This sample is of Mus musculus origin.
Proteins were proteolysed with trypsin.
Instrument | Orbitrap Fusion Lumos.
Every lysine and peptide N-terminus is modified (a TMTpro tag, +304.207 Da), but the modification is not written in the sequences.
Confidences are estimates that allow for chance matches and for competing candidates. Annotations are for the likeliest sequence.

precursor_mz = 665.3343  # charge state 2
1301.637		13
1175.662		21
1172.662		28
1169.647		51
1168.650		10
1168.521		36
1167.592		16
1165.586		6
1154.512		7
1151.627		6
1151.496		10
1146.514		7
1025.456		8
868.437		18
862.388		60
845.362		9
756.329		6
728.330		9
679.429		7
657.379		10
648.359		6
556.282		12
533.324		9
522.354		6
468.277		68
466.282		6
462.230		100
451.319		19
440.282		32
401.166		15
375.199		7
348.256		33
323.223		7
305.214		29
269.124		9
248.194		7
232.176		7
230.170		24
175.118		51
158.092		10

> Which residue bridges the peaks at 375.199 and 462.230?
They sit 87.031 apart, and that matches serine (S) (residue mass 87.032).

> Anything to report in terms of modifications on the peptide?
The answer is no.

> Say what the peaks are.
y1 (175.118), y3 (375.199), y4 (462.230), y8 (862.388), b1 (468.277), b5 (868.437), y1-17 (158.092), y8-17 (845.362), a1 (440.282), int(PSTD) (401.166), intact tag (305.214)

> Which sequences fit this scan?
YPSTDSAER
ID confidence: secure, 99%

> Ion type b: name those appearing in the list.
b1 and b5.

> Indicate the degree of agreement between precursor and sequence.
The m/z should be 665.3339 in theory, so the error is +0.6 ppm.